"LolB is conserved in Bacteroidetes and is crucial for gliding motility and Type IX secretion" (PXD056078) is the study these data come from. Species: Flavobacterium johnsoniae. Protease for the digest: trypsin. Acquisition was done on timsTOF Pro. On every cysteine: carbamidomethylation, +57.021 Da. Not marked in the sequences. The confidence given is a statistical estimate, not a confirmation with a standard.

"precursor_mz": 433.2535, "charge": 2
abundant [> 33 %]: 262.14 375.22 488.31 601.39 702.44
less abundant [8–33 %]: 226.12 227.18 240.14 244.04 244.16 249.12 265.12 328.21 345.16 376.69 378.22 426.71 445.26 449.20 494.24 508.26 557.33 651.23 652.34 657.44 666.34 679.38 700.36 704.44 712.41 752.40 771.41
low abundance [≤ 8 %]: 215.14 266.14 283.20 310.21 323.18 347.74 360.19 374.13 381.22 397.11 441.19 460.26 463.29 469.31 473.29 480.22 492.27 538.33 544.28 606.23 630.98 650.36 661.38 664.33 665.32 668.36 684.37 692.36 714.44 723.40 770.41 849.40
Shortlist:
  YTLLIDK (confident, 98%)
Formula: C41H68N8O12
Share of listed intensity explained: 38%
Order not fixed by the main ion series: D6-K7
Annotation:
y(2)	262.14
b(2)	265.12
y(3)	375.22
y(4)	488.31
y(5)	601.39
y(6)	702.44